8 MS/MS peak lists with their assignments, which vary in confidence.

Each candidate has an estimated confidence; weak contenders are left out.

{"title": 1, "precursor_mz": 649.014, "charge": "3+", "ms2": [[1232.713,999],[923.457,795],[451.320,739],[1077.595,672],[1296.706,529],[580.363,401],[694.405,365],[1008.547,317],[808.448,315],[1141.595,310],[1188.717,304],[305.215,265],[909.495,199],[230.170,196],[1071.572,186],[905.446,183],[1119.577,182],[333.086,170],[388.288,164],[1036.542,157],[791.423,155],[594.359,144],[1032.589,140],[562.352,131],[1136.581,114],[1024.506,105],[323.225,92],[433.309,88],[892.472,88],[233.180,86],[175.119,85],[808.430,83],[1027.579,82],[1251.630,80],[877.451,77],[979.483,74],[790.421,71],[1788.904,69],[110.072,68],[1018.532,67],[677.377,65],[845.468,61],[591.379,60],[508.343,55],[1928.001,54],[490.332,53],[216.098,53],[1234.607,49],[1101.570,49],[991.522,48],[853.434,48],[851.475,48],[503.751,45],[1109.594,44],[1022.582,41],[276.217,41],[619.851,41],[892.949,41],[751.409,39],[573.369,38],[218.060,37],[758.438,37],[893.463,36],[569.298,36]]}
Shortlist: {"[+304.2071]-KGTC[+57.0215]GDLTNNEK[+304.2071]": "fairly high, 95%"}
Modifications: a TMTpro tag on the N-terminus, carbamidomethylation on C4 and a TMTpro tag on K12 | Cleavages seen: 11 of 11 | Measured neutral mass: 1944.020 Da | Stretches of unproven order: none
Ion assignments:
m/z 216.098: internal TN
m/z 218.060: internal C[+57.0215]G
m/z 305.215: tag ion
m/z 333.086: internal C[+57.0215]GD
m/z 433.309: b1
m/z 451.320: y1
m/z 490.332: b2
m/z 562.352: y2-H2O
m/z 569.298: b8(2+)
m/z 573.369: b3-H2O
m/z 580.363: y2
m/z 591.379: b3
m/z 677.377: y3-NH3
m/z 694.405: y3
m/z 751.409: b4
m/z 790.421: b5-H2O
m/z 791.423: y4-NH3
m/z 808.430: b5
m/z 808.448: y4
m/z 892.472: y5-NH3
m/z 905.446: b6-H2O
m/z 909.495: y5
m/z 923.457: b6
m/z 1008.547: a7
m/z 1018.532: b7-H2O
m/z 1022.582: y6
m/z 1036.542: b7
m/z 1119.577: b8-H2O
m/z 1234.607: b9-NH3
m/z 1251.630: b9

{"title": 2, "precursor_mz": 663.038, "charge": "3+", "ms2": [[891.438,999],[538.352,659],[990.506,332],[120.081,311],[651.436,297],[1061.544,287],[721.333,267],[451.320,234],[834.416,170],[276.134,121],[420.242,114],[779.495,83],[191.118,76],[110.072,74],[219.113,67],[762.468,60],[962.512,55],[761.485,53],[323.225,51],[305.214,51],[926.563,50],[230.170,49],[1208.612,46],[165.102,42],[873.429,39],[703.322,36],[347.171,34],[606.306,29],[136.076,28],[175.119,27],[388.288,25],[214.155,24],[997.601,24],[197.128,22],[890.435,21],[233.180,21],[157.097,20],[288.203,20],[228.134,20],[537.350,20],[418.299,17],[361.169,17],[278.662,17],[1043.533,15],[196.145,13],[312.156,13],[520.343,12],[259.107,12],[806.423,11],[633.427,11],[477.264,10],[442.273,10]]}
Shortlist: {"[+304.2071]-N[+0.9840]GEDLGVAFQISK[+304.2071]": "high, 99%"}
Modifications: a TMTpro tag on the N-terminus, deamidation on N1 and a TMTpro tag on K13 | Cleavages seen: 12 of 12 | Measured neutral mass: 1986.092 Da | Stretches of unproven order: none
Ion assignments:
m/z 120.081: imm F
m/z 157.097: internal GV
m/z 191.118: internal AF-CO
m/z 219.113: internal AF
m/z 228.134: internal GVA
m/z 276.134: internal FQ
m/z 305.214: tag ion
m/z 347.171: internal AFQ
m/z 420.242: b1
m/z 451.320: y1
m/z 477.264: b2
m/z 520.343: y2-H2O
m/z 538.352: y2
m/z 606.306: b3
m/z 633.427: y3-H2O
m/z 651.436: y3
m/z 703.322: b4-H2O
m/z 721.333: b4
m/z 761.485: y4-H2O
m/z 762.468: y4-NH3
m/z 779.495: y4
m/z 806.423: a5
m/z 834.416: b5
m/z 873.429: b6-H2O
m/z 891.438: b6
m/z 926.563: y5
m/z 962.512: a7
m/z 990.506: b7
m/z 997.601: y6
m/z 1043.533: b8-H2O
m/z 1061.544: b8
m/z 1208.612: b9

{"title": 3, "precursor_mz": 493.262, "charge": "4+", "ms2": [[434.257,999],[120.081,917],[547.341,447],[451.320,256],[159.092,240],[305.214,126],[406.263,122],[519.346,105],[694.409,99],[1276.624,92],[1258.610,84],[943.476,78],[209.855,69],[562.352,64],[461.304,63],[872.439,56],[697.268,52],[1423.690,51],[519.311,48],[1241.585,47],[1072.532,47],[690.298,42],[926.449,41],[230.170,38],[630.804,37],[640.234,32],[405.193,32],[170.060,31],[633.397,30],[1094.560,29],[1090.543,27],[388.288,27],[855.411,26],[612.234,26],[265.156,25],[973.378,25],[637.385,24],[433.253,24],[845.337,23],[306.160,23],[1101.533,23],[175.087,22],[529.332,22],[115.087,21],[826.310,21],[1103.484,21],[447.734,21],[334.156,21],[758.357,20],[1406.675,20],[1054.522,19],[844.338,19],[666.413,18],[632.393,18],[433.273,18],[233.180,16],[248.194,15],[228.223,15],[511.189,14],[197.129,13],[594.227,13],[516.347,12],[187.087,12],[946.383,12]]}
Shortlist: {"[+304.2071]-EIFWFAPNGEK[+304.2071] with an aluminium ion in place of three protons (+23.958 Da) (unlocalised)": "fairly high, 90%"}
Measured neutral mass: 1969.019 Da
Ion assignments:
m/z 120.081: imm F
m/z 159.092: imm W
m/z 305.214: tag ion
m/z 306.160: internal FW-CO
m/z 334.156: internal FW
m/z 405.193: internal WFA
m/z 406.263: a1
m/z 434.257: b1
m/z 451.320: y1
m/z 519.346: a2
m/z 529.332: b2-H2O
m/z 547.341: b2
m/z 666.413: a3
m/z 694.409: b3
m/z 758.357: y4-NH3
m/z 855.411: y5-NH3
m/z 872.439: y5
m/z 926.449: y6-NH3
m/z 943.476: y6
m/z 1072.532: y7-H2O
m/z 1090.543: y7
m/z 1258.610: y8-H2O
m/z 1276.624: y8
m/z 1406.675: y9-NH3
m/z 1423.690: y9

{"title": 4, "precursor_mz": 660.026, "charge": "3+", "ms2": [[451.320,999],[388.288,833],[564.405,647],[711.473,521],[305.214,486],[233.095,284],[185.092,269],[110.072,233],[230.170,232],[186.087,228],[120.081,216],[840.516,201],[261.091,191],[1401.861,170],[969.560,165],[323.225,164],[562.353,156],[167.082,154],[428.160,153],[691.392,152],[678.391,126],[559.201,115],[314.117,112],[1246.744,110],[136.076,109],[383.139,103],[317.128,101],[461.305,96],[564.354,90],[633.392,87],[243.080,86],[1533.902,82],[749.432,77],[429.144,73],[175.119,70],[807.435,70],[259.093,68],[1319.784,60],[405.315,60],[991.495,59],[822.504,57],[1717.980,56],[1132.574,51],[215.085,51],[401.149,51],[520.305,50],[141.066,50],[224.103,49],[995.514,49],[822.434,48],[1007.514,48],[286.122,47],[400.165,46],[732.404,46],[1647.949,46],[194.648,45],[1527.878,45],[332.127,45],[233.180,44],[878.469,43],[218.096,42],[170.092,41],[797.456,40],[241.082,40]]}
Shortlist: {"EMANMK[+304.2071]EEFLK[+304.2071]": "high, 99%"}
Modifications: a TMTpro tag on K6 and a TMTpro tag on K11 | Cleavages seen: 8 of 10 | Measured neutral mass: 1977.056 Da | Stretches of unproven order: E1-M2, N4-M5
Ion assignments:
m/z 120.081: imm F
m/z 186.087: internal AN
m/z 233.095: a2
m/z 241.082: internal EE-H2O
m/z 243.080: b2-H2O
m/z 259.093: internal EE
m/z 261.091: b2
m/z 305.214: tag ion
m/z 314.117: b3-H2O
m/z 317.128: internal MAN
m/z 332.127: b3
m/z 428.160: b4-H2O
m/z 429.144: b4-NH3
m/z 451.320: y1
m/z 559.201: b5-H2O
m/z 562.353: internal K[+304.2071]E
m/z 564.354: internal MK[+304.2071]
m/z 564.405: y2
m/z 678.391: internal NMK[+304.2071]
m/z 691.392: internal K[+304.2071]EE
m/z 711.473: y3
m/z 749.432: internal ANMK[+304.2071]
m/z 807.435: internal NMK[+304.2071]E
m/z 822.434: internal MK[+304.2071]EE
m/z 822.504: y4-H2O
m/z 840.516: y4
m/z 969.560: y5
m/z 991.495: b6-H2O
m/z 1401.861: y6
m/z 1717.980: y9

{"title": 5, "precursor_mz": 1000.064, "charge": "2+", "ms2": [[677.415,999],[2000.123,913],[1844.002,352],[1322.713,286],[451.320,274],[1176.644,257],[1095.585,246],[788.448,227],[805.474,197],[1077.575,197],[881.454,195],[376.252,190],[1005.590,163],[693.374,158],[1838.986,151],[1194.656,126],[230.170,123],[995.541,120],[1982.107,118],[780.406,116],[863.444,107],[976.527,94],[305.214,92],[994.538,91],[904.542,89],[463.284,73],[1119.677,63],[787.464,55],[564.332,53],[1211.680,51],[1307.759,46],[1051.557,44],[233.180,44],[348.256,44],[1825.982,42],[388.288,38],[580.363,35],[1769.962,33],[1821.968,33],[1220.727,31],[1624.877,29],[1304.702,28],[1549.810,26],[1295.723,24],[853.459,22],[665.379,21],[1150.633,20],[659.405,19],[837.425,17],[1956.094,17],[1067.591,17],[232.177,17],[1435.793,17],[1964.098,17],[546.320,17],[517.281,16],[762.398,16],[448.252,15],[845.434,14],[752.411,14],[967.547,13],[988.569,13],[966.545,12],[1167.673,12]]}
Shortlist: {"[+304.2071]-ASTESTLTVQPEK[+304.2071]": "high, 99%"}
Modifications: a TMTpro tag on the N-terminus and a TMTpro tag on K13 | Cleavages seen: 12 of 12 | Measured neutral mass: 1998.113 Da | Stretches of unproven order: none
Ion assignments:
m/z 305.214: tag ion
m/z 348.256: a1
m/z 376.252: b1
m/z 451.320: y1
m/z 463.284: b2
m/z 546.320: b3-H2O
m/z 564.332: b3
m/z 580.363: y2
m/z 659.405: y3-H2O
m/z 665.379: a4
m/z 677.415: y3
m/z 693.374: b4
m/z 752.411: a5
m/z 762.398: b5-H2O
m/z 780.406: b5
m/z 787.464: y4-H2O
m/z 788.448: y4-NH3
m/z 805.474: y4
m/z 853.459: a6
m/z 863.444: b6-H2O
m/z 881.454: b6
m/z 904.542: y5
m/z 966.545: a7
m/z 967.547: a7 M+1
m/z 976.527: b7-H2O
m/z 988.569: y6-NH3
m/z 994.538: b7
m/z 1005.590: y6
m/z 1067.591: a8
m/z 1077.575: b8-H2O
m/z 1095.585: b8
m/z 1176.644: b9-H2O
m/z 1194.656: b9
m/z 1304.702: b10-H2O
m/z 1322.713: b10
m/z 1435.793: y10

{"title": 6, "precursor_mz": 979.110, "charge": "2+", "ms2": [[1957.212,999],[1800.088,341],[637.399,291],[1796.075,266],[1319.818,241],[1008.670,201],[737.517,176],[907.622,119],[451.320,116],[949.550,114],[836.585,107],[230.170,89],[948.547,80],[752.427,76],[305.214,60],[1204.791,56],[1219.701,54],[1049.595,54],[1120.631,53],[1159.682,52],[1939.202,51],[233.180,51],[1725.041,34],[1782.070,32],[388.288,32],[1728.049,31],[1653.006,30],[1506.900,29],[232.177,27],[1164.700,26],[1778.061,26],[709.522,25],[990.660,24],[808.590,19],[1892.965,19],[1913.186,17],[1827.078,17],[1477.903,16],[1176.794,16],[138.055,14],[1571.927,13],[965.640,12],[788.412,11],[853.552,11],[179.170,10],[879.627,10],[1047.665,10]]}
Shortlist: {"[+304.2071]-K[+304.2071]VATPVDWK[+304.2071] via the M+1 peak": "high, 99%"}
Modifications: a TMTpro tag on the N-terminus, a TMTpro tag on K1 and a TMTpro tag on K9 | Cleavages seen: 7 of 8 | Measured neutral mass: 1956.205 Da (M+1 peak) | Stretches of unproven order: P5-V6
Ion assignments:
m/z 305.214: tag ion
m/z 451.320: y1
m/z 637.399: y2
m/z 709.522: a1
m/z 737.517: b1
m/z 752.427: y3
m/z 808.590: a2
m/z 836.585: b2
m/z 879.627: a3
m/z 907.622: b3
m/z 948.547: y5
m/z 949.550: y5 M+1
m/z 990.660: b4-H2O
m/z 1008.670: b4
m/z 1049.595: y6
m/z 1120.631: y7
m/z 1176.794: a6
m/z 1204.791: b6
m/z 1219.701: y8
m/z 1319.818: b7

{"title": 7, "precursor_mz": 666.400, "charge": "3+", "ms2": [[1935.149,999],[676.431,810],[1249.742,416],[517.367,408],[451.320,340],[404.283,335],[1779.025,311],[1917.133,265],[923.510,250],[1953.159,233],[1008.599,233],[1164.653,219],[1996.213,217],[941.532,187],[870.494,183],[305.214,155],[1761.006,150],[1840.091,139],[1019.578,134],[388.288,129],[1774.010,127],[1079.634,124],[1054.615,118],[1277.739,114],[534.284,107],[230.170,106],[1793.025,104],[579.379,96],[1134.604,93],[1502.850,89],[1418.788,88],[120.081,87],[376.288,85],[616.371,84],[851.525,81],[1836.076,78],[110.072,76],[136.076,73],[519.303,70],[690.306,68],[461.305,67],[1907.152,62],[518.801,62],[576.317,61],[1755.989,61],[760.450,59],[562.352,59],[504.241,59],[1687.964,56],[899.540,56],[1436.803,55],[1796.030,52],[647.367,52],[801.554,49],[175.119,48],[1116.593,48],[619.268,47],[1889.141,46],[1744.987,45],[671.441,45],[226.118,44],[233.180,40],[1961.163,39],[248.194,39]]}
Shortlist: no peptide assigned
Measured neutral mass: 1996.178 Da

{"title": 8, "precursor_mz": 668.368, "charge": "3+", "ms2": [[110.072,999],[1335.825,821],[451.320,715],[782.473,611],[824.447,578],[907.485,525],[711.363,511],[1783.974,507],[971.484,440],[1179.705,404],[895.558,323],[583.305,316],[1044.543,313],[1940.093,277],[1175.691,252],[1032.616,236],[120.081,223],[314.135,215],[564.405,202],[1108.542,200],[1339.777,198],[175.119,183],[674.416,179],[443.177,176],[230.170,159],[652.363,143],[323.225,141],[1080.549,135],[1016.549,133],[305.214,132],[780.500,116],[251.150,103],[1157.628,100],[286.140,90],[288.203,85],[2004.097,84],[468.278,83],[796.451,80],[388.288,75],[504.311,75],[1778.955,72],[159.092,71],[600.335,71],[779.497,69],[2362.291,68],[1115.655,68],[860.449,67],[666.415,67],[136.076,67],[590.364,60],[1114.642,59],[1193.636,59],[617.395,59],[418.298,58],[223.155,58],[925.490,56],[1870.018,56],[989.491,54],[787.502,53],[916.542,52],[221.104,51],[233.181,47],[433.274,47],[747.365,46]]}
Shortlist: {"[+304.2071]-YDQLM[+15.9949]HLLW[+31.9898]K[+304.2071]": "fairly high, 90%"}
Modifications: a TMTpro tag on the N-terminus, oxidation on M5, dioxidation on W9 and a TMTpro tag on K10 | Cleavages seen: 8 of 9 | Measured neutral mass: 2002.082 Da | Stretches of unproven order: L8-W9
Ion assignments:
m/z 110.072: imm H
m/z 136.076: imm Y
m/z 159.092: imm W
m/z 223.155: internal HL-CO
m/z 251.150: internal HL
m/z 305.214: tag ion
m/z 451.320: y1
m/z 468.278: b1
m/z 583.305: b2
m/z 652.363: y2-NH3
m/z 711.363: b3
m/z 782.473: y3
m/z 796.451: a4
m/z 824.447: b4
m/z 895.558: y4
m/z 907.485: b5-CH4SO
m/z 971.484: b5
m/z 1032.616: y5
m/z 1044.543: b6-CH4SO
m/z 1080.549: a6
m/z 1108.542: b6
m/z 1115.655: y6-CH4SO
m/z 1157.628: b7-CH4SO

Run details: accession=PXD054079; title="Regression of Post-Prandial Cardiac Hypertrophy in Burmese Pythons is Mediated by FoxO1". Origin (species): Python bivittatus. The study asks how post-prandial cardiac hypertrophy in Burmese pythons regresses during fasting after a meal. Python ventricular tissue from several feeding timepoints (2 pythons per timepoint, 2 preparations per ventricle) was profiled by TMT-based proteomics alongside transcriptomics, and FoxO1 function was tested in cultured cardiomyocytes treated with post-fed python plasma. The digestion used trypsin. Acquired on Q Exactive HF-X. Where isotope peaks gave a fragment's charge, it was converted to its singly charged m/z.